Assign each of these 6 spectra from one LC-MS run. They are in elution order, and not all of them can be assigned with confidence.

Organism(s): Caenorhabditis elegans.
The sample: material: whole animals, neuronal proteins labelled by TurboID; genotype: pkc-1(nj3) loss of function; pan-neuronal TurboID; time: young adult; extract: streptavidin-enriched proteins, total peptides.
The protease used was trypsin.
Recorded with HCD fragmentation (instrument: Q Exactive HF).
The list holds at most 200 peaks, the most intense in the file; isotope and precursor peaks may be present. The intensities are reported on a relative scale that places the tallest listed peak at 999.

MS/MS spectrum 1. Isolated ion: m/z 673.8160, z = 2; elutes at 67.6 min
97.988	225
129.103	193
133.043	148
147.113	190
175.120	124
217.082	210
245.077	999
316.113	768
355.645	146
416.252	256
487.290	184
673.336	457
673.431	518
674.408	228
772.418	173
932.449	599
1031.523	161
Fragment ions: 147.113 = y1; 416.252 = y4; 487.290 = y5; 772.418 = y8; 932.449 = y9; 1031.523 = y10; 245.077 = b2; 316.113 = b3; 129.103 = y1-H2O; 217.082 = a2; 133.043 = imm(C(cam))
Leading candidate: DEAVC(cam)VGEAPTAK
Probability correct: 0.99

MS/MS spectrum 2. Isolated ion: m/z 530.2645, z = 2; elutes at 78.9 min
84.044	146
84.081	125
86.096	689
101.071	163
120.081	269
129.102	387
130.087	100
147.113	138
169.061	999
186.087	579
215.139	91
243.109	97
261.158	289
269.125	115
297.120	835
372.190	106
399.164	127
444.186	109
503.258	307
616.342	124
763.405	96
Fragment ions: 147.113 = y1; 261.158 = y2; 503.258 = y4; 616.342 = y5; 763.405 = y6; 186.087 = b2; 297.120 = b3; 444.186 = b4; 129.102 = y1-H2O; 130.087 = y1-NH3; 372.190 = y3-NH3; 169.061 = b2-NH3; 269.125 = a3; 243.109 = NQ internal; 84.044 = imm(Q-NH3); 84.081 = imm(K-NH3); 86.096 = imm(L/I); 101.071 = imm(Q); 120.081 = imm(F)
Leading candidate: ANQ(-nh3)FLNQNK
Probability correct: 0.55
Close rivals: AN(-nh3)QFLNQNK (0.15)

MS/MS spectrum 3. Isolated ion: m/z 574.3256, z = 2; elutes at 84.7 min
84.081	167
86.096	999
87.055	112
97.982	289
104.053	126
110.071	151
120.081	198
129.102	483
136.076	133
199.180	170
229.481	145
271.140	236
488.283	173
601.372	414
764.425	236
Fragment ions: 488.283 = y5; 601.372 = y6; 764.425 = y7; 271.140 = b3; 129.102 = a2; 84.081 = imm(K-NH3); 86.096 = imm(L/I); 87.055 = imm(N); 136.076 = imm(Y)
Leading candidate: VGNLYIGANVK
Probability correct: 0.90

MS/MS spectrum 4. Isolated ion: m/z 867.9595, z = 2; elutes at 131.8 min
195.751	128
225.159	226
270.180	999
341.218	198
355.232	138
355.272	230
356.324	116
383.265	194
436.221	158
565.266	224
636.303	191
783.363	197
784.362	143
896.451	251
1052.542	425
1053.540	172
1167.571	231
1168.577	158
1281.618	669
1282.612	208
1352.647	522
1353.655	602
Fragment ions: 436.221 = y4; 565.266 = y5; 636.303 = y6; 783.363 = y7; 896.451 = y8; 1052.542 = y10; 1167.571 = y11; 1281.618 = y12; 1352.647 = y13; 270.180 = b3; 383.265 = b4; 355.272 = a4; 355.232 = GILA internal; 784.362 = y7 isotope; 1053.540 = y10 isotope; 1168.577 = y11 isotope; 1282.612 = y12 isotope; 1353.655 = y13 isotope
Leading candidate: VGILANN(deam)GVLFAESAMK
Probability correct: 0.99

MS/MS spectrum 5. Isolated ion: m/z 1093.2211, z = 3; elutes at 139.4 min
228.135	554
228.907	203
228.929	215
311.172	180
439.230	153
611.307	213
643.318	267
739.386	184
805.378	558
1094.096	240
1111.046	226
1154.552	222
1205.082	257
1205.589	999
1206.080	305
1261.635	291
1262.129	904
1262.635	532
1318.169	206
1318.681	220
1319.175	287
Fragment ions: 611.307 = y5; 805.378 = y7; 1111.046 = y20 2+; 1154.552 = y21 2+; 1205.082 = y22 2+; 1261.635 = y23 2+; 1318.169 = y24 2+; 228.135 = b2; 643.318 = b5; 311.172 = b3-H2O; 439.230 = b4-H2O; 739.386 = b6-NH3; 1318.681 = y24 2+ isotope; 1319.175 = y24 2+ 2nd isotope
Leading candidate: INTQWLLTSGTTEANAWK(cam)STLVGHDTFTK
Probability correct: 0.15
Close rivals: INTQWLLTSGTTE(cam)ANAWKSTLVGHDTFTK (0.15)

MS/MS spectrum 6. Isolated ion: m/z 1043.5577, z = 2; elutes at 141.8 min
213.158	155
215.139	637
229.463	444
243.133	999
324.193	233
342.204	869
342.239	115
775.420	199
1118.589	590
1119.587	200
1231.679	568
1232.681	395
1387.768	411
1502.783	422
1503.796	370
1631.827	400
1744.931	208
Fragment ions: 775.420 = y7; 1118.589 = y10; 1231.679 = y11; 1387.768 = y13; 1502.783 = y14; 1631.827 = y15; 1744.931 = y16; 243.133 = b2; 342.204 = b3; 324.193 = b3-H2O; 215.139 = a2; 213.158 = LV internal; 1119.587 = y10 isotope; 1232.681 = y11 isotope; 1503.796 = y14 isotope
Leading candidate: ELVLEN(deam)GVLTEISDAEILK
Probability correct: 0.90